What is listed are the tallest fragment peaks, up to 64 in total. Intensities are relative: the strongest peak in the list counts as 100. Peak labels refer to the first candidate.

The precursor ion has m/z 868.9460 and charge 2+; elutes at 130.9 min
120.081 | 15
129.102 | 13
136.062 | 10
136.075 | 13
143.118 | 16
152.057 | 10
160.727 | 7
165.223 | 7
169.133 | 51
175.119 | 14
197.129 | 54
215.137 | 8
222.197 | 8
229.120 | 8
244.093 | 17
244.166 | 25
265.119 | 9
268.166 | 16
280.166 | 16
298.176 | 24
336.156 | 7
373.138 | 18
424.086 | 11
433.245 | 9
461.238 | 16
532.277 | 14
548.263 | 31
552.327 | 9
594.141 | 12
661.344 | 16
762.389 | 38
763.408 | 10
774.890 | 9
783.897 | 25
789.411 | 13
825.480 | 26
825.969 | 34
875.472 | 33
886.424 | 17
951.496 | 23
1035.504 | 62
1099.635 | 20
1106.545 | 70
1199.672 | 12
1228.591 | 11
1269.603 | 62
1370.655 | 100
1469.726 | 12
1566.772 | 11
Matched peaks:
175.119,y1
548.263,y5
661.344,y6
762.389,y7
875.472,y8
1035.504,y9
1106.545,y10
1269.603,y11
1370.655,y12
1469.726,y13
1566.772,y14
783.897,y14(2+)
268.166,b3
774.890,y14-H2O(2+)
143.118,a2
169.133,PV-CO internal
197.129,PV internal
215.137,LT internal
265.119,TY internal
280.166,PVT-H2O internal
298.176,PVT internal
336.156,TYA internal
461.238,PVTY internal
532.277,PVTYA internal
136.075,imm(Y)
Peptide: GIPVTYAC(+57.02)LTLGQMGR
Estimated confidence: very high
Next best: none found
Formula: C75H125N21O22S2; Error: +1.4 ppm; Matched intensity: 68%; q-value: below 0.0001; Residues whose order the peaks leave open: G1-I2, G12-G15

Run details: The sample under study is from Staphylococcus aureus. Experimental condition: material: cytoplasmic proteins; method: label-free nanoLC-MS/MS. Protease for the digest: trypsin.